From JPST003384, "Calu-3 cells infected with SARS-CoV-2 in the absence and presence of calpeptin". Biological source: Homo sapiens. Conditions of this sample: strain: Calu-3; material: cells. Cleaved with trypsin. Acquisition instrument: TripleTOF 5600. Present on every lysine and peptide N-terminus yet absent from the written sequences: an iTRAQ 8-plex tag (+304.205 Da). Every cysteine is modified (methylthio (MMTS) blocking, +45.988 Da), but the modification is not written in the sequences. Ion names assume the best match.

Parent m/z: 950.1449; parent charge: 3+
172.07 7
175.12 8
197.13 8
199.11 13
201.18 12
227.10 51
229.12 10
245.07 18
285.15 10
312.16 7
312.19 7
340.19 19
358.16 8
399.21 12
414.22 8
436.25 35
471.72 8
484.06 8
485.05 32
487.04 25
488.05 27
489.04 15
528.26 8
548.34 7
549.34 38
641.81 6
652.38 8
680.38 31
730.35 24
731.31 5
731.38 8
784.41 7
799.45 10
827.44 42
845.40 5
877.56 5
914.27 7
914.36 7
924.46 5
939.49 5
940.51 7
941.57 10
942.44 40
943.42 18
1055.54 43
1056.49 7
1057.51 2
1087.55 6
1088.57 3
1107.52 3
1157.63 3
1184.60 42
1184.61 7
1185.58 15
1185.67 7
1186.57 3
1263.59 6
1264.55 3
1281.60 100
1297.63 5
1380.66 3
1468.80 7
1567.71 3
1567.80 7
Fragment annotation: 175.12 y1 +R | 399.21 y3 +HS | 528.26 y4 +E | 730.35 y6 +TT | 942.44 y8 +PD | 471.72 y8²⁺ | 1281.60 y11 +PEL | 1380.66 y12 +V | 436.25 b1 +M | 549.34 b2 +I | 680.38 b3 +M | 827.44 b4 +F | 940.51 b5 +L | 1055.54 b6 +D | 1184.60 b7 +E | 1567.80 b11 | 1263.59 y11-H2O | 652.38 a3 | 799.45 a4 | 172.07 internal-GN | 229.12 internal-LD | 285.15 internal-LGN | 358.16 internal-LDE
Possible peptides:
#1 MIMFLDELGNVPELPDTTEHSR (secure, 99%)
Modifications: only the fixed ones
Monoisotopic mass: 2847.4090 Da
Precursor error: +1.4 ppm
Explained intensity: 55%
Bonds covered: 14 of 21
Species: Homo sapiens
Precursor neutral mass: 2847.413 Da
Residues whose order the peaks leave open: L8-N10, P12-L14, P15-D16, H20-S21